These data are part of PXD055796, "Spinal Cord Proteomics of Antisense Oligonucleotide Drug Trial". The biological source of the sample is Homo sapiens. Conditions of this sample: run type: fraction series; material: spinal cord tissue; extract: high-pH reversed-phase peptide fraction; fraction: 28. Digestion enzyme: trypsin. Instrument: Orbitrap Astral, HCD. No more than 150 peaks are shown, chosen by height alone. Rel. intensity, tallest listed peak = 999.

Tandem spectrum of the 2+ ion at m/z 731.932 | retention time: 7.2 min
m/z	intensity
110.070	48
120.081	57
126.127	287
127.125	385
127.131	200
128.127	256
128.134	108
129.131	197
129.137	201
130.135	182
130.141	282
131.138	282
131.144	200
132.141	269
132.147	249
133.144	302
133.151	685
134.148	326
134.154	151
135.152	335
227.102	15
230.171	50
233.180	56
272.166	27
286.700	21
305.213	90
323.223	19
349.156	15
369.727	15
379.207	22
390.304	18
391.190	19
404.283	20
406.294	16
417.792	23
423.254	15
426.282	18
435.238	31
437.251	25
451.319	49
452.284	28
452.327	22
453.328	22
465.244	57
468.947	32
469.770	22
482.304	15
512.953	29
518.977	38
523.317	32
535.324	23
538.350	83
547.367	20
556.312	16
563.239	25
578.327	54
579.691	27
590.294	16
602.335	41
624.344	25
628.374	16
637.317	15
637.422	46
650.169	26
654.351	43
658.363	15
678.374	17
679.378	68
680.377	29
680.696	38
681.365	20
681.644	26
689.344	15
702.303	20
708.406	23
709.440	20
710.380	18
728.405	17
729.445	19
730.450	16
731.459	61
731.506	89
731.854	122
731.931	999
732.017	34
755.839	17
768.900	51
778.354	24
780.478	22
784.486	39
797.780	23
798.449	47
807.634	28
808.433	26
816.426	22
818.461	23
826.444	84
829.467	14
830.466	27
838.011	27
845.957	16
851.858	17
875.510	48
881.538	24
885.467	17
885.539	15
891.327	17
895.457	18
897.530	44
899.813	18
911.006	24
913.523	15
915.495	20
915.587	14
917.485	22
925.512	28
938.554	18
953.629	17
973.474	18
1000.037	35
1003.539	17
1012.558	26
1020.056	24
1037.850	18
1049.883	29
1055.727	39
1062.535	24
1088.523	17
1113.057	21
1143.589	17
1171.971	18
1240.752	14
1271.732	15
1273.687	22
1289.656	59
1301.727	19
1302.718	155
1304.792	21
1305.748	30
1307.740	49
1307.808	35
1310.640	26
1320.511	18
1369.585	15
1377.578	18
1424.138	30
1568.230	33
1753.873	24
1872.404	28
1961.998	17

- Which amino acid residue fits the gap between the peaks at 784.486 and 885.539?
  Peak-to-peak difference 101.053; matches threonine (T), residue mass 101.048.

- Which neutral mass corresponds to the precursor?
  1461.849 Da, which is the difference m/z − 1.00728 multiplied by 2.

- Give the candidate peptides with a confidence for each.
  [TMTpro]-C[Carbamidomethyl]LTFVSK[TMTpro]
Confidence: 99%

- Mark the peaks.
  immonium F: 120.08
reporter ion: 126.13
reporter ion: 127.13
reporter ion: 127.13
reporter ion: 128.13
reporter ion: 128.13
reporter ion: 129.13
reporter ion: 129.14
reporter ion: 130.14
reporter ion: 130.14
reporter ion: 131.14
reporter ion: 131.14
reporter ion: 132.14
reporter ion: 132.15
reporter ion: 133.14
reporter ion: 133.15
reporter ion: 134.15
reporter ion: 134.15
reporter ion: 135.15
tag ion: 305.21
a1: 437.25
y1: 451.32
b1: 465.24
y2: 538.35
b2: 578.33
y3: 637.42
b3: 679.38
b3 iso1: 680.38
precursor(2+): 731.93
y4: 784.49
a4: 798.45
b4-18: 808.43
b4: 826.44
y5: 885.54
b5: 925.51